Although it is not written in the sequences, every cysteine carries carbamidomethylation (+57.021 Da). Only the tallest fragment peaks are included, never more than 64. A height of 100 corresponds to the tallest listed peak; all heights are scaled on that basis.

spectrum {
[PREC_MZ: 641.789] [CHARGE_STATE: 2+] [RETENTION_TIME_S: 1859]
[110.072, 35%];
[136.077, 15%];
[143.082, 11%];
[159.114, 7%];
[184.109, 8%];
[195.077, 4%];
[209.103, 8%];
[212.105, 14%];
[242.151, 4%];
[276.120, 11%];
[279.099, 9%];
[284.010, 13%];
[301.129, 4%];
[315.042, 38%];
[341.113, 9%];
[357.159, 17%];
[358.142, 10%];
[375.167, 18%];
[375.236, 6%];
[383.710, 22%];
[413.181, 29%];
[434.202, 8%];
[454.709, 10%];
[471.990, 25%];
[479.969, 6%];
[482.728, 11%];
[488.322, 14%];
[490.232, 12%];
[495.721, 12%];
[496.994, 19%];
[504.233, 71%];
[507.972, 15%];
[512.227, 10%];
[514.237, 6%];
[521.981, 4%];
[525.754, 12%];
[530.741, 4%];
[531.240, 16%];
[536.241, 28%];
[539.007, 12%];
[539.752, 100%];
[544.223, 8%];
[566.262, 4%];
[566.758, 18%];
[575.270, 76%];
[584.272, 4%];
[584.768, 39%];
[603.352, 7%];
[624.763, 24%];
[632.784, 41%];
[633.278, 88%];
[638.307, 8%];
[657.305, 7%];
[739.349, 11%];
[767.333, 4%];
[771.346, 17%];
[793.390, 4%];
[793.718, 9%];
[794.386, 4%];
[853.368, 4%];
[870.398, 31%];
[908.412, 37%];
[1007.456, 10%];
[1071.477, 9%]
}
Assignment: NPYHNLMHAAD
Match confidence: 99%
Other possibilities: none close
PTMs: none | Share of listed intensity explained: 73% | Bond coverage: 10 of 10 | Source protein: Dual specificity calcium/calmodulin-dependent 3',5'-cyclic nucleotide phosphodiesterase 1C (PDE1C, Q14123) | Position in protein: 225-235 | Protein's organism: Homo sapiens | Observed mass: 1281.563 Da
Fragment annotation: b9(2+) (539.75); parent-NH3(2+) (633.28); b10(2+) (575.27); b8(2+) (504.23); parent-H2O(2+) (632.78); y10(2+) (584.77); y8 (908.41); imm. H (110.07); b7 (870.40); y4 (413.18); y9(2+) (536.24); b3 (375.17); b10-NH3(2+) (566.76); y7 (771.35); b3-H2O (357.16); b9-NH3(2+) (531.24); imm. Y (136.08); b2 (212.11); b8-NH3(2+) (495.72); b6 (739.35); y3 (276.12); int(AA) (143.08); y8(2+) (454.71); b3-NH3 (358.14); b4 (512.23); b8 (1007.46); y9 (1071.48); y5 (544.22); a2 (184.11); int(HA) (209.10); y6 (657.31); b9-H2O(2+) (530.74); b2-NH3 (195.08); b10-H2O(2+) (566.26); b7-NH3 (853.37); int(YH) (301.13)

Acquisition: The sample material stems from Homo sapiens. Which fragmentation method? HCD.